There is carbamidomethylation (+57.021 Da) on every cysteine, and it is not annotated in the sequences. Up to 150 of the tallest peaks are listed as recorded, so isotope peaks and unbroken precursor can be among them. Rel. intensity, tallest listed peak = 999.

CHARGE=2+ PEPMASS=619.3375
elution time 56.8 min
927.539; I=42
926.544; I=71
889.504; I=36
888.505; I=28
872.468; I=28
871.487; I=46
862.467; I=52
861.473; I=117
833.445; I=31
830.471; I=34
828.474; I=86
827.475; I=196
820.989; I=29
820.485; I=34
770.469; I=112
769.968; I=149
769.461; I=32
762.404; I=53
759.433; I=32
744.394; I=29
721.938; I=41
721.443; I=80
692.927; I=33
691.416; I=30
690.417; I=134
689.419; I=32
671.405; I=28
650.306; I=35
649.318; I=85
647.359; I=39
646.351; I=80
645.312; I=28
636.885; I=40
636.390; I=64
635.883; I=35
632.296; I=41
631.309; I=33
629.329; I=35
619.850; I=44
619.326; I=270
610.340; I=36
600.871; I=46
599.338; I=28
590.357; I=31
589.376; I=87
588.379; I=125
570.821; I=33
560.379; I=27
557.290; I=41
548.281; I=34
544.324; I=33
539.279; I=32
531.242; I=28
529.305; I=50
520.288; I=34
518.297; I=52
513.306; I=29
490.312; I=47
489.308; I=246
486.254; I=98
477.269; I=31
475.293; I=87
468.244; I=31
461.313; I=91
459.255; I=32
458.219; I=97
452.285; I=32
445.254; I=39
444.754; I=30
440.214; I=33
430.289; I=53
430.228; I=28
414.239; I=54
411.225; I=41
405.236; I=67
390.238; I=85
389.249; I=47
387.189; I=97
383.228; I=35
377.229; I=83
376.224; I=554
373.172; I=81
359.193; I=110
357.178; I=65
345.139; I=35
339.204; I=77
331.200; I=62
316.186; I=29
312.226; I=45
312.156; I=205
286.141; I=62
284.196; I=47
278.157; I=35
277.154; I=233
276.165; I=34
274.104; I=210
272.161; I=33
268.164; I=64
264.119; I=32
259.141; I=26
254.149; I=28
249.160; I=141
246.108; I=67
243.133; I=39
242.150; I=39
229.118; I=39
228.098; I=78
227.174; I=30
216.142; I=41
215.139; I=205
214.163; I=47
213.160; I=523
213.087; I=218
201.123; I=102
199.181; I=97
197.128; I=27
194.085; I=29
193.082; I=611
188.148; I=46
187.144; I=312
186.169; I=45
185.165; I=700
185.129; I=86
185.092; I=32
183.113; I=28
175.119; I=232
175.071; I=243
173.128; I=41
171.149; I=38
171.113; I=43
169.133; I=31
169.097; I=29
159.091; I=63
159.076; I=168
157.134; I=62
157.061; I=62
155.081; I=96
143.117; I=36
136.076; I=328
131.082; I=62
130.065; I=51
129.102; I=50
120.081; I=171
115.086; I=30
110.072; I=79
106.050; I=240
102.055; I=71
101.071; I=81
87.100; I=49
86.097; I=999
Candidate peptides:
- VIYLVTGDIASS	secure
Modified residues: none | Molecular formula: C56H92N12O19 | Monoisotopic mass: 1236.6602 Da | Matched intensity: 52% | Bonds covered: 9 of 11 | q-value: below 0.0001 | Source protein: Phosphate-specific transport system accessory protein PhoU (phoU, Q0RS34) | Protein positions: 204-215 | Organism: Frankia alni
Peak labels:
| m/z | ion |
|---|---|
| 106.05 | y1 |
| 193.08 | y2 |
| 264.12 | y3 |
| 650.31 | y7 |
| 213.16 | b2 |
| 376.22 | b3 |
| 489.31 | b4 |
| 588.38 | b5 |
| 689.42 | b6 |
| 861.47 | b8 |
| 175.07 | y2-H2O |
| 246.11 | y3-H2O |
| 359.19 | y4-H2O |
| 531.24 | y6-H2O |
| 632.30 | y7-H2O |
| 185.17 | a2 |
| 461.31 | a4 |
| 560.38 | a5 |
| 131.08 | internal TG-CO |
| 157.13 | internal IA-CO |
| 159.08 | internal TG |
| 173.13 | internal VT-CO |
| 183.11 | internal VT-H2O |
| 185.13 | internal IA |
| 201.12 | internal VT |
| 229.12 | internal DI |
| 249.16 | internal IY-CO |
| 254.15 | internal IAS-H2O |
| 272.16 | internal IAS |
| 274.10 | internal TGD |
| 277.15 | internal IY |
| 286.14 | internal GDI |
| 357.18 | internal GDIA |
| 373.17 | internal VTGD |
| 387.19 | internal TGDI |
| 390.24 | internal IYL |
| 477.27 | internal YLVT |
| 86.10 | imm(L/I) |
| 136.08 | imm(Y) |
| 87.10 | imm(L/I)+i |
| 186.17 | a2+i |
| 194.09 | y2+i |
| 214.16 | b2+i |
| 278.16 | internal IY+i |
| 377.23 | b3+i |
| 490.31 | b4+i |

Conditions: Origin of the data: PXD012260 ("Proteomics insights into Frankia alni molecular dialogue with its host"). Sample from Frankia alni ACN14a. Proteolytic enzyme: trypsin. Analysis was carried out on Q Exactive.